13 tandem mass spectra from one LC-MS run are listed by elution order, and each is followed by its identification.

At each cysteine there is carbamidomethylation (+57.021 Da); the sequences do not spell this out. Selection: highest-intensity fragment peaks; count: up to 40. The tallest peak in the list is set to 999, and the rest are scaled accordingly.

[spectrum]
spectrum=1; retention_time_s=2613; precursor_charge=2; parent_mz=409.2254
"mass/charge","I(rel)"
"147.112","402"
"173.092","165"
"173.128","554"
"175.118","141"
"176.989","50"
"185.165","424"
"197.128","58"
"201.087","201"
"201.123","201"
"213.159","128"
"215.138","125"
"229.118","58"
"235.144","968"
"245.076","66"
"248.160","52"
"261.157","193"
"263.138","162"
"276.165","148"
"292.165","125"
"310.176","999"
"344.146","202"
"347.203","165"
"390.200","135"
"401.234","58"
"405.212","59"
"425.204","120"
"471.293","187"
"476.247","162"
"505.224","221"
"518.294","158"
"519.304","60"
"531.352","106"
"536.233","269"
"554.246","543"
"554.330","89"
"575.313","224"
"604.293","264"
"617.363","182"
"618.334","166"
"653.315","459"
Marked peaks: 175.118 is y1+; 276.165 is y2+; 405.212 is y3+; 518.294 is y4+; 617.363 is y5+; 201.087 is b2+; 173.092 is a2+
Peptide: AEVIETR
Probability: 90%
Modified residues: none
Chemical formula: C34H60N10O13
Calculated mass: 816.4341 Da
Stretches of unproven order: A1-E2

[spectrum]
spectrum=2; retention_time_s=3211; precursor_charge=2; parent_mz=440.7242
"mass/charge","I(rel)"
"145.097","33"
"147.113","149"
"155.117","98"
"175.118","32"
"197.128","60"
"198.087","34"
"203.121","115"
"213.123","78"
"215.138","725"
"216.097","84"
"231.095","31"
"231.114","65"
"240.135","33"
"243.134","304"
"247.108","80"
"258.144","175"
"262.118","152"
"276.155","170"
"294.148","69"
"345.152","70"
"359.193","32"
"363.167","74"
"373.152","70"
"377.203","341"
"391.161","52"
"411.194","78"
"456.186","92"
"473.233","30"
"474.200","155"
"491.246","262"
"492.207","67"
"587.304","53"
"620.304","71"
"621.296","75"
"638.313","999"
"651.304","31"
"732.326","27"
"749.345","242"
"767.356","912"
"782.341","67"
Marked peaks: 147.113 is y1+; 276.155 is y2+; 377.203 is y3+; 491.246 is y4+; 638.313 is y5+; 767.356 is y6+; 243.134 is b2+; 258.144 is y2-H2O+; 359.193 is y3-H2O+; 473.233 is y4-H2O+; 620.304 is y5-H2O+; 749.345 is y6-H2O+; 215.138 is a2+; 198.087 is int. NT-H2O; 216.097 is int. NT; 262.118 is int. FN; 345.152 is int. FNT-H2O; 363.167 is int. FNT; 373.152 is int. EFN-H2O; 391.161 is int. EFN; 492.207 is int. EFNT
Peptide: IEFNTEK
Probability: 99%
Modified residues: none
Chemical formula: C39H61N9O14
Calculated mass: 879.4338 Da
Stretches of unproven order: none

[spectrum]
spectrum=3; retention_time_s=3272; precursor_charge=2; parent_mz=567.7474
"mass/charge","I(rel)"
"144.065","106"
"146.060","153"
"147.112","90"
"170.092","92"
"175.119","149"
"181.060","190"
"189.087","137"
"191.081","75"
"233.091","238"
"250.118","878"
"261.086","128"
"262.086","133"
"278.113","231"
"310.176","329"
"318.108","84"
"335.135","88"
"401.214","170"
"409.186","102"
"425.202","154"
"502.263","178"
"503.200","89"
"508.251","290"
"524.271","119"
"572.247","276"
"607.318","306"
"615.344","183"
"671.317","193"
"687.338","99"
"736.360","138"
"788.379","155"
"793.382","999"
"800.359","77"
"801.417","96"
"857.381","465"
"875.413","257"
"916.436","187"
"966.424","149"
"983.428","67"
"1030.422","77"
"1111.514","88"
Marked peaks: 175.119 is y1+; 409.186 is y3+; 572.247 is y4+; 671.317 is y5+; 800.359 is y6+; 857.381 is y7+; 278.113 is b2+; 335.135 is b3+; 508.251 is y4-CH4SO+; 607.318 is y5-CH4SO+; 736.360 is y6-CH4SO+; 793.382 is y7-CH4SO+; 261.086 is b2-NH3+; 318.108 is b3-NH3+; 250.118 is a2+
Peptide: NYGEVYSM(+15.99)R
Probability: 99%
Modified residues: oxidation on M8
Chemical formula: C48H71N13O17S
Calculated mass: 1133.4812 Da
Stretches of unproven order: N1-Y2, S7-M8

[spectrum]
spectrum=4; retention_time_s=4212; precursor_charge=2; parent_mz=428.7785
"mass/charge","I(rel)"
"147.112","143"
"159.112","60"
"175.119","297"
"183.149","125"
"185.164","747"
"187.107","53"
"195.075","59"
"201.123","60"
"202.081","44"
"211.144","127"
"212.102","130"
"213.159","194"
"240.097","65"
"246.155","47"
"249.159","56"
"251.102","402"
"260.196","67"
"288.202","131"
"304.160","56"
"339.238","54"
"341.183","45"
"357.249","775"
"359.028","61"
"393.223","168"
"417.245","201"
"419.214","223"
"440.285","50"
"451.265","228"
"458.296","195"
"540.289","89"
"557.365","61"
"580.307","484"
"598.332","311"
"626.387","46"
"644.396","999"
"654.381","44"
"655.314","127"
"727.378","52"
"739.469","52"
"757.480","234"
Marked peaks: 147.112 is y1+; 260.196 is y2+; 357.249 is y3+; 458.296 is y4+; 557.365 is y5+; 644.396 is y6+; 757.480 is y7+; 213.159 is b2+; 339.238 is y3-H2O+; 440.285 is y4-H2O+; 626.387 is y6-H2O+; 739.469 is y7-H2O+; 185.164 is a2+; 159.112 is int. SV-CO; 183.149 is int. PI-CO; 187.107 is int. SV; 201.123 is int. LS; 211.144 is int. PI
Peptide: VLSVTPIK
Probability: 99%
Modified residues: none
Chemical formula: C40H73N9O11
Calculated mass: 855.5430 Da
Stretches of unproven order: none

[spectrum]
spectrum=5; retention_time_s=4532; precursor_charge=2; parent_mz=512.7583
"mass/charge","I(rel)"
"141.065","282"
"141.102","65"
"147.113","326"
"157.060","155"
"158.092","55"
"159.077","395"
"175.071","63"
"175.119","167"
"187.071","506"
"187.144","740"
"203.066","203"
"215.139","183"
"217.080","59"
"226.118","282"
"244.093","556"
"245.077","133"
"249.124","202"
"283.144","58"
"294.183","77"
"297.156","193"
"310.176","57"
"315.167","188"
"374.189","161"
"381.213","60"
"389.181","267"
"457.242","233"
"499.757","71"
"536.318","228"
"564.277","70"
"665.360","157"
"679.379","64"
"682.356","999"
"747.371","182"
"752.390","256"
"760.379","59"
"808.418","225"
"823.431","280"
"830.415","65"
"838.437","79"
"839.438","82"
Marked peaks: 147.113 is y1+; 294.183 is y2+; 457.242 is y3+; 682.356 is y5+; 838.437 is y7+; 187.071 is b2+; 244.093 is b3+; 159.077 is a2+; 389.181 is int. PQY; 839.438 is y7+ iso1
Peptide: GEGVPQYFK
Probability: 99%
Modified residues: none
Chemical formula: C48H69N11O14
Calculated mass: 1023.5025 Da
Stretches of unproven order: G1-E2, P5-Q6
Probably mixed in: SDASETLFR/2 at m/z 513.25, with 175.119 is y1+; 203.066 is b2+; 536.318 is y4+; 665.360 is y5+; 752.390 is y6+; 823.431 is y7+

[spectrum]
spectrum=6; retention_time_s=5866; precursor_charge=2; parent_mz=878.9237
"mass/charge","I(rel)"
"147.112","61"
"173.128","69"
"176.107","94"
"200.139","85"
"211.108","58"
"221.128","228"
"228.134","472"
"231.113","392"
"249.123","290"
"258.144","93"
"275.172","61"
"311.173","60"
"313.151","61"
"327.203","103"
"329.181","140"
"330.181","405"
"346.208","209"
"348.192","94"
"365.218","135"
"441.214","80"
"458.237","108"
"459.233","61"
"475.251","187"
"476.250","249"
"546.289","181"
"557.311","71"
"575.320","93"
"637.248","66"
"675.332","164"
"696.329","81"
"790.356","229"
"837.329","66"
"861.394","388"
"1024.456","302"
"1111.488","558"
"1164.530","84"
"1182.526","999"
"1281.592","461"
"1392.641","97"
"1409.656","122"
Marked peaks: 147.112 is y1+; 275.172 is y2+; 346.208 is y3+; 475.251 is y4+; 546.289 is y5+; 675.332 is y6+; 790.356 is y7+; 861.394 is y8+; 1024.456 is y9+; 1111.488 is y10+; 1182.526 is y11+; 1281.592 is y12+; 1409.656 is y13+; 249.123 is b2+; 348.192 is b3+; 476.250 is b4+; 575.320 is b5+; 258.144 is y2-NH3+; 329.181 is y3-NH3+; 696.329 is y13-H2O++; 231.113 is b2-H2O+; 330.181 is b3-H2O+; 458.237 is b4-H2O+; 557.311 is b5-H2O+; 221.128 is a2+; 200.139 is int. VQ-CO; 228.134 is int. VQ; 327.203 is int. VQV
Peptide: FTVQVASYADEAEAQK
Probability: 99%
Modified residues: none
Chemical formula: C77H117N19O28
Calculated mass: 1755.8315 Da
Stretches of unproven order: F1-T2

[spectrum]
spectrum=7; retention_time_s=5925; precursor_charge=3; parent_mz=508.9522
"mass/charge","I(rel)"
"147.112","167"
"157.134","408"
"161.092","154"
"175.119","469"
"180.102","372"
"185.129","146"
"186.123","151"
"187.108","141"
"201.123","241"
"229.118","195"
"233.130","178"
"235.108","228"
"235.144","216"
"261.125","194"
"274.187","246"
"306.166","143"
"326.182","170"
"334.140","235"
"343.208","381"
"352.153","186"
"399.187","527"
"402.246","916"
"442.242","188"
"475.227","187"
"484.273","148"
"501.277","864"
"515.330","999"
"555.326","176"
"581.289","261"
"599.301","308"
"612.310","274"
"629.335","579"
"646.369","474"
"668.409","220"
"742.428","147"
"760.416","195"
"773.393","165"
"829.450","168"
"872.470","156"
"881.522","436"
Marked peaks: 175.119 is y1+; 343.208 is y3+; 501.277 is y5+; 629.335 is y6+; 742.428 is y7+; 829.450 is y8+; 185.129 is b2+; 326.182 is y3-NH3+; 612.310 is y6-NH3+; 306.166 is y6-H2O++; 157.134 is a2+; 399.187 is int. PTAE; 599.301 is int. PTAELS
Peptide: ALPTAELSLQGTPAR
Probability: 99%
Modified residues: none
Chemical formula: C66H113N19O22
Calculated mass: 1523.8308 Da
Stretches of unproven order: A1-L2, P3-L7, G11-T12, P13-A14
Probably mixed in: TSYVEDANMLQVR/3 at m/z 509.25, with 274.187 is y2+; 402.246 is y3+; 515.330 is y4+; 646.369 is y5+; 760.416 is y6+

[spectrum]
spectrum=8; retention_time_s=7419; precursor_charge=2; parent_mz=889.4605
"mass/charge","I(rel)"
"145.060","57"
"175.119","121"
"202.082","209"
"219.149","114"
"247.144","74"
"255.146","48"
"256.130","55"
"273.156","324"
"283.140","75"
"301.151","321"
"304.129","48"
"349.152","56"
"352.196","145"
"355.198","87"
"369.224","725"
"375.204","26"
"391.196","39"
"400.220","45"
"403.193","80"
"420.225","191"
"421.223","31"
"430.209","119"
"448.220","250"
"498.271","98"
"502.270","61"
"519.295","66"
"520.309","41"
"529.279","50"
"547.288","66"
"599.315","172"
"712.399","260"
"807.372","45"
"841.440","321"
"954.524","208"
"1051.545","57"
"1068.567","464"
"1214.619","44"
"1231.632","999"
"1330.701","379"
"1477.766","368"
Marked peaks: 175.119 is y1+; 369.224 is y3+; 498.271 is y4+; 599.315 is y5+; 712.399 is y6+; 841.440 is y7+; 954.524 is y8+; 1068.567 is y9+; 1231.632 is y10+; 1330.701 is y11+; 1477.766 is y12+; 145.060 is b2+; 202.082 is b3+; 301.151 is b4+; 448.220 is b5+; 547.288 is b6+; 255.146 is y2-NH3+; 352.196 is y3-NH3+; 1051.545 is y9-NH3+; 283.140 is b4-H2O+; 430.209 is b5-H2O+; 529.279 is b6-H2O+; 807.372 is b8-NH3+; 273.156 is a4+; 420.225 is a5+; 519.295 is a6+; 219.149 is int. VF-CO; 247.144 is int. VF; 391.196 is int. YNL
Peptide: SGGVFVYNLEITEPPR
Probability: 99%
Modified residues: none
Chemical formula: C81H124N20O25
Calculated mass: 1776.9046 Da
Stretches of unproven order: S1-G2

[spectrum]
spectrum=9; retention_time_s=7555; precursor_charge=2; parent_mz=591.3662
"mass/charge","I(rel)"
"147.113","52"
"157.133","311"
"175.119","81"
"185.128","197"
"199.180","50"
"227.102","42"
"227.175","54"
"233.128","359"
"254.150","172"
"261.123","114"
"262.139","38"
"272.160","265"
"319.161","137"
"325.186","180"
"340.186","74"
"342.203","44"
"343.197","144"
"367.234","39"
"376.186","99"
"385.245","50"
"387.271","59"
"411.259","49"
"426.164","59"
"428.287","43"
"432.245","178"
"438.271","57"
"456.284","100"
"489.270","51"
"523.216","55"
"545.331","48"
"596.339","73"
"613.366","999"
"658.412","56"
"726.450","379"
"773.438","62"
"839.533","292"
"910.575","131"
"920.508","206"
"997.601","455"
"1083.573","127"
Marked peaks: 175.119 is y1+; 387.271 is y3+; 613.366 is y5+; 726.450 is y6+; 839.533 is y7+; 910.575 is y8+; 997.601 is y9+; 185.128 is b2+; 272.160 is b3+; 343.197 is b4+; 456.284 is b5+; 596.339 is y5-NH3+; 254.150 is b3-H2O+; 325.186 is b4-H2O+; 438.271 is b5-H2O+; 157.133 is a2+; 428.287 is a5+; 199.180 is int. LI-CO; 227.102 is int. PE; 227.175 is int. LI; 340.186 is int. IPE; 342.203 is int. ELV; 385.245 is int. LSAL
Peptide: ALSALIPELVR
Probability: 99%
Modified residues: none
Chemical formula: C54H96N14O15
Calculated mass: 1180.7180 Da
Stretches of unproven order: A1-L2, P7-E8, L9-V10

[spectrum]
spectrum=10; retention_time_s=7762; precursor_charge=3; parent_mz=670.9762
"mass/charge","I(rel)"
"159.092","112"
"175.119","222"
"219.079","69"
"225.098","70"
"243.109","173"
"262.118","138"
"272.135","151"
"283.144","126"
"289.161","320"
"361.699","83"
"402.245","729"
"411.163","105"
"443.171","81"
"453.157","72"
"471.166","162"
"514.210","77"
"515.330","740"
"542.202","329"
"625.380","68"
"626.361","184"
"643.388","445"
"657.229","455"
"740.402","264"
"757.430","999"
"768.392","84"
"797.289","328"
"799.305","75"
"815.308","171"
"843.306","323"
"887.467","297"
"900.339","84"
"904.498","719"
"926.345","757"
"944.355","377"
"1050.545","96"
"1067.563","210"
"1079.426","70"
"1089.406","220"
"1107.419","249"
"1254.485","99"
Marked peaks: 175.119 is y1+; 289.161 is y2+; 402.245 is y3+; 515.330 is y4+; 643.388 is y5+; 757.430 is y6+; 904.498 is y7+; 1067.563 is y8+; 471.166 is b4+; 542.202 is b5+; 657.229 is b6+; 843.306 is b7+; 944.355 is b8+; 1107.419 is b9+; 1254.485 is b10+; 272.135 is y2-NH3+; 626.361 is y5-NH3+; 740.402 is y6-NH3+; 887.467 is y7-NH3+; 1050.545 is y8-NH3+; 453.157 is b4-H2O+; 926.345 is b8-H2O+; 1089.406 is b9-H2O+; 219.079 is a2+; 443.171 is a4+; 514.210 is a5+; 815.308 is a7+; 1079.426 is a9+; 225.098 is int. SH; 243.109 is int. NQ; 262.118 is int. FN; 411.163 is int. SHAD; 159.092 is Imm-W
Peptide: DMSHADWTYFNQLLNR
Probability: 99%
Modified residues: none
Chemical formula: C89H127N25O27S
Calculated mass: 2009.9054 Da
Stretches of unproven order: D1-H4

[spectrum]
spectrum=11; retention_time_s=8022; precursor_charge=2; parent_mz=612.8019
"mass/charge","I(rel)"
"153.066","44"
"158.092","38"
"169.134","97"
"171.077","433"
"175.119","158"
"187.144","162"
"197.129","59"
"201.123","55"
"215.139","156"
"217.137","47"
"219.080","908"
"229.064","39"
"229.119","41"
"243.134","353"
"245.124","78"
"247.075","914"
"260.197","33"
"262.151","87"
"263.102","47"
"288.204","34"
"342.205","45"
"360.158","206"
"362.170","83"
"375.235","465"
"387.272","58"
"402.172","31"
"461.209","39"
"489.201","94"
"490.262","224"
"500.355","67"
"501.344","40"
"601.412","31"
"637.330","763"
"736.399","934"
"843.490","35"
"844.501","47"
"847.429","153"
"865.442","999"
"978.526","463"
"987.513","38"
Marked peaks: 175.119 is y1+; 262.151 is y2+; 375.235 is y3+; 490.262 is y4+; 637.330 is y5+; 736.399 is y6+; 865.442 is y7+; 978.526 is y8+; 247.075 is b2+; 360.158 is b3+; 489.201 is b4+; 158.092 is y1-NH3+; 245.124 is y2-NH3+; 847.429 is y7-H2O+; 229.064 is b2-H2O+; 219.080 is a2+; 461.209 is a4+; 201.123 is int. IS; 215.139 is int. LE-CO; 229.119 is int. EV; 243.134 is int. LE; 263.102 is int. FD; 342.205 is int. LEV; 362.170 is int. VFD
Peptide: DMLEVFDISR
Probability: 99%
Modified residues: none
Chemical formula: C53H85N13O18S
Calculated mass: 1223.5856 Da
Stretches of unproven order: D1-M2

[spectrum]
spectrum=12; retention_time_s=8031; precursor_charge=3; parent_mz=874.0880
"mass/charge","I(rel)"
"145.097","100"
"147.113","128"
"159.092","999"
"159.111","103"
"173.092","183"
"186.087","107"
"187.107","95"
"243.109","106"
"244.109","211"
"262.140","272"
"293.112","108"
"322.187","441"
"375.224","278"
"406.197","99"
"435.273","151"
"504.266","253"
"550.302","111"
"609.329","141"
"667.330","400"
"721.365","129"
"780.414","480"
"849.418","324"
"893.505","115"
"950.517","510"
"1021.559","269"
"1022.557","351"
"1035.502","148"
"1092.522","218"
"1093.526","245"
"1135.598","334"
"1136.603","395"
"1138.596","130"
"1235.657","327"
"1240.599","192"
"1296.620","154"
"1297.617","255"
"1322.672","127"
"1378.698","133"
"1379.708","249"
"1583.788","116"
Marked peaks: 147.113 is y1+; 375.224 is y3+; 609.329 is y5+; 1138.596 is y10+; 1235.657 is y11+; 187.107 is b2+; 159.111 is a2+
Peptide: SVEQYMFAAGEATPSIDTIYADIK
Probability: 90%
Modified residues: none
Chemical formula: C117H178N26O40S
Calculated mass: 2619.2414 Da
Stretches of unproven order: S1-V2, E3-T13, S15-I19, Y20-A21, D22-I23

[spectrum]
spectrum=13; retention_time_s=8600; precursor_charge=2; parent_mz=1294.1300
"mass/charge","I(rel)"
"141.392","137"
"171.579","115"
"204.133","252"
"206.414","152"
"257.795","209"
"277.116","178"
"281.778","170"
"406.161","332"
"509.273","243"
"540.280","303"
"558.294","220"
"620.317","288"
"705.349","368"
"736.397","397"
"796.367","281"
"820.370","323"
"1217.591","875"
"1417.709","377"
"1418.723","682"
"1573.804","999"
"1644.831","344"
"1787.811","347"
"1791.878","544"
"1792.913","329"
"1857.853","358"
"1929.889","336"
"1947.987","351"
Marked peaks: 204.133 is y2+; 705.349 is y7+; 820.370 is y8+; 1217.591 is y12+; 1417.709 is y14+; 1573.804 is y16+; 1644.831 is y17+; 1791.878 is y18+; 1947.987 is y20+; 277.116 is b2+; 406.161 is b3+
Peptide: FEEYAGVFAGVSLGLNLDSDAEVGK
Probability: 90%
Modified residues: none
Chemical formula: C116H175N27O40
Calculated mass: 2586.2490 Da
Stretches of unproven order: F1-E2, Y4-A5, G6-V7, G10-V11, S12-L13, G14-L17, S19-V23, G24-K25

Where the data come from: The sample: organism: Bdellovibrio bacteriovorus; material: cells; extract: whole cell extract; method: Q Exactive, HCD, 120 min gradient. Peptides were produced with trypsin as the protease. Fragmentation method: HCD.